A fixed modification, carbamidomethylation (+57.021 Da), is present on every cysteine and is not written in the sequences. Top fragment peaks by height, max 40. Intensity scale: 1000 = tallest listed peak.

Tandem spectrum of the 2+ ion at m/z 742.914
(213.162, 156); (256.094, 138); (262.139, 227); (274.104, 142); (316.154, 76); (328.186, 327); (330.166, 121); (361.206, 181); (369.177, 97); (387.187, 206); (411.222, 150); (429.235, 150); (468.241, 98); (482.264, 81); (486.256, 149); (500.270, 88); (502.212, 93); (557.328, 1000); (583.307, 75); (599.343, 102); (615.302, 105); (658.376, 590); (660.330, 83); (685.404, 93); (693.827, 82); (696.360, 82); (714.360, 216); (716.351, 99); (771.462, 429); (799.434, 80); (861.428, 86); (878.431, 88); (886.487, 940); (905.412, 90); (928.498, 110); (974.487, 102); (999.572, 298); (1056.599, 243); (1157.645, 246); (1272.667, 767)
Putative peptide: VLDTGLDITPVVDK [0.99]
Calculated mass: 1483.8134 Da | Bonds covered: 10 of 13 | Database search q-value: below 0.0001 | Neutral mass: 1483.813 Da
Assigned peaks: {"y5": 557.328, "y8": 886.487, "y12": 1272.667, "y6": 658.376, "y7": 771.462, "b3": 328.186, "y9": 999.572, "y11": 1157.645, "y10": 1056.599, "y2": 262.139, "b7": 714.360, "internal-LDTG": 387.187, "y3": 361.206, "b2": 213.162, "b4": 429.235, "b4-H2O": 411.222, "b5": 486.256, "internal-DTG": 274.104, "internal-DTG-H2O": 256.094, "internal-LDT": 330.166, "b9": 928.498, "b6": 599.343, "b5-H2O": 468.241, "b7-H2O": 696.360}

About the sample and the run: The sample was prepared from Arabidopsis thaliana. Protease for the digest: trypsin. Data were collected on maXis.